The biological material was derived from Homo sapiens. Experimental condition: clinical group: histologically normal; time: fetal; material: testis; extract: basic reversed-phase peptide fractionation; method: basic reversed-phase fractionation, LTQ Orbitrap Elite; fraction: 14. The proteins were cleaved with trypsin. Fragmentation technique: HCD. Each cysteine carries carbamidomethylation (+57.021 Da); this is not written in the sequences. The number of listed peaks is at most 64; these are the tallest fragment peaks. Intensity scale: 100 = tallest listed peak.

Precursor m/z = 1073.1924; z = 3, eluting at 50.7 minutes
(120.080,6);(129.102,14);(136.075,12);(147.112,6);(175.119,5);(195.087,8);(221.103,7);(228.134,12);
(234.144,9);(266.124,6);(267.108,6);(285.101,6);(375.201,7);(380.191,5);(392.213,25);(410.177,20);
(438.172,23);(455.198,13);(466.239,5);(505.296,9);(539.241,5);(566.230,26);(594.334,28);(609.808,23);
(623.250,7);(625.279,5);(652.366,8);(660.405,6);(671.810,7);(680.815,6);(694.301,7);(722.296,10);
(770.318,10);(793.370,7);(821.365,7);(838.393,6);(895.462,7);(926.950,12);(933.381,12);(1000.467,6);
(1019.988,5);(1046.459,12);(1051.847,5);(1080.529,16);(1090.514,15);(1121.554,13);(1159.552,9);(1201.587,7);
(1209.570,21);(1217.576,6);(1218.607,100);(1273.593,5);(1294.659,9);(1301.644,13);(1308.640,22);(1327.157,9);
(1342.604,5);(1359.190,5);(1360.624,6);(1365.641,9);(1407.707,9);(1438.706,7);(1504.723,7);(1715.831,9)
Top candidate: ANDHQGFYLLNSIIEHM(+15.99)PPESVDQYRK
Match confidence: secure
Modifications: oxidation on M17
Elemental formula: C142H213N39O45S
Theoretical neutral mass: 3216.5298 Da
Precursor mass error: +7.9 ppm
Share of listed intensity explained: 63%
Cleavages seen: 16 of 26
Measured neutral mass: 3216.555 Da
Order not fixed by the main ion series: A1-H4, I13-E15, P19-E20, S21-D23, Q24-R26
Ions assigned:
(120.080,6) <imm F>;(129.102,14) <y1-18>;(136.075,12) <imm Y>;(147.112,6) <y1>;(175.119,5) <n/a>;(195.087,8) <n/a>;(221.103,7) <n/a>;(228.134,12) <internal LN>;
(234.144,9) <n/a>;(266.124,6) <internal HQ>;(267.108,6) <internal EH>;(285.101,6) <internal HM(+15.99)>;(375.201,7) <n/a>;(380.191,5) <internal IEH>;(392.213,25) <n/a>;(410.177,20) <a4>;
(438.172,23) <b4>;(455.198,13) <n/a>;(466.239,5) <n/a>;(505.296,9) <n/a>;(539.241,5) <n/a>;(566.230,26) <b5>;(594.334,28) <y4>;(609.808,23) <y10^2+>;
(623.250,7) <b6>;(625.279,5) <internal PPESVD>;(652.366,8) <n/a>;(660.405,6) <n/a>;(671.810,7) <b12-18^2+>;(680.815,6) <b12^2+>;(694.301,7) <n/a>;(722.296,10) <n/a>;
(770.318,10) <b7>;(793.370,7) <n/a>;(821.365,7) <n/a>;(838.393,6) <n/a>;(895.462,7) <y7>;(926.950,12) <b16^2+>;(933.381,12) <b8>;(1000.467,6) <b17^2+>;
(1019.988,5) <n/a>;(1046.459,12) <b9>;(1051.847,5) <p-64^3+>;(1080.529,16) <n/a>;(1090.514,15) <n/a>;(1121.554,13) <y9>;(1159.552,9) <b10>;(1201.587,7) <y10-17>;
(1209.570,21) <n/a>;(1217.576,6) <n/a>;(1218.607,100) <y10>;(1273.593,5) <b11>;(1294.659,9) <n/a>;(1301.644,13) <y11-64>;(1308.640,22) <n/a>;(1327.157,9) <n/a>;
(1342.604,5) <b12-18>;(1359.190,5) <n/a>;(1360.624,6) <b12>;(1365.641,9) <y11>;(1407.707,9) <n/a>;(1438.706,7) <y12-64>;(1504.723,7) <n/a>;(1715.831,9) <b15>